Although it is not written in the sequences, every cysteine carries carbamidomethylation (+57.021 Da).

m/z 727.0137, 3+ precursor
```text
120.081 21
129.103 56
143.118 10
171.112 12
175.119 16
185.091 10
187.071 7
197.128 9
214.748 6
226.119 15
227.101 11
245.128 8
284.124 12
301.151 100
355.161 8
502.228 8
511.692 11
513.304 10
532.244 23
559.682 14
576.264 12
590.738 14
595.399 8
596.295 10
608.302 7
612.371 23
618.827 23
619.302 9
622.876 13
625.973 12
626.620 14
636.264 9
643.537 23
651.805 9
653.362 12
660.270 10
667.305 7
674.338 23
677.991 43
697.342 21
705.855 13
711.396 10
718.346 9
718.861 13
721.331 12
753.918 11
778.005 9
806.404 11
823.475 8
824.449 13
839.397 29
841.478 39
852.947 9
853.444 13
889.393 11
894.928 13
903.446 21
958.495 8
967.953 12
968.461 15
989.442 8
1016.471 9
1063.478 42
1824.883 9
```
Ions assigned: 175.119 is y1 +R, 806.404 is y7, 1063.478 is y9 +PC, 532.244 is y9++, 596.295 is y10++ +K, 674.338 is y12++ +GV, 839.397 is y15++ +CGI, 903.446 is y16++ +Q, 967.953 is y17++ +E, 1016.471 is y18++ +P, 677.991 is y18+++, 245.128 is b2 +FP, 502.228 is b4 +EQ, 889.393 is b8, 894.928 is y16-NH3++, 721.331 is prec-NH3+++, 355.161 is internal PEQ, 120.081 is imm(F), 968.461 is y17++ isotope
Ranked matches: {"FPEQCGIGVKPCSEEGTKR": 0.99}
Modified residues: only the fixed ones | Theoretical neutral mass: 2178.0198 Da | Share of listed intensity explained: 33% | Precursor neutral mass: 2178.019 Da | Residues whose order the peaks leave open: C5-I7, P11-C12, S13-K18

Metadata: The protein sample was treated with trypsin for digestion. Instrument: LTQ Orbitrap Elite; fragmentation: HCD.